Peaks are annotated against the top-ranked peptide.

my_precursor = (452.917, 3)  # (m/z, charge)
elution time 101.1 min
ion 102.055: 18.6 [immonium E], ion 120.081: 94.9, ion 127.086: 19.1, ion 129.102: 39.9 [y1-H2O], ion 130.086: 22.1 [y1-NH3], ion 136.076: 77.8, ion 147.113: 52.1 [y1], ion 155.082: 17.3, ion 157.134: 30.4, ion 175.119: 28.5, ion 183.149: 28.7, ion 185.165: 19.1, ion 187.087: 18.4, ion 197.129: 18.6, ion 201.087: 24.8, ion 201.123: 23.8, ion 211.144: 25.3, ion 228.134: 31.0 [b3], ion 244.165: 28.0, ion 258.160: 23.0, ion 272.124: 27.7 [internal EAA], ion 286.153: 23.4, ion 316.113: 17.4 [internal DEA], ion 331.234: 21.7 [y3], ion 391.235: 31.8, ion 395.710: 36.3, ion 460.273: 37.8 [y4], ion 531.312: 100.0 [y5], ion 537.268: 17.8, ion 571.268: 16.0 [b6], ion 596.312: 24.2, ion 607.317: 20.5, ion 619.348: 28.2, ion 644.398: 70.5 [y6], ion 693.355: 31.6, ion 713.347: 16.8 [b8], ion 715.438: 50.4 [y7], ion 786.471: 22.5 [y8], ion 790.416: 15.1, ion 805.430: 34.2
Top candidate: GGLVDEAALAEAIK
Confidence in the match: high, 99%
Mods: none
Monoisotopic mass: 1355.7296 Da
Share of listed intensity explained: 42%
Backbone bonds with an ion: 8 of 13
Measured neutral mass: 1355.729 Da

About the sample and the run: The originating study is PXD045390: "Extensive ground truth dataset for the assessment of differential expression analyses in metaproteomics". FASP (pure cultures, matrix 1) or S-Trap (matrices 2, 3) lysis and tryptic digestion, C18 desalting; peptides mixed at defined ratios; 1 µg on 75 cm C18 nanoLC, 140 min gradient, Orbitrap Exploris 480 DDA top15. The sample was digested using trypsin. Measured on Orbitrap Exploris 480 (HCD).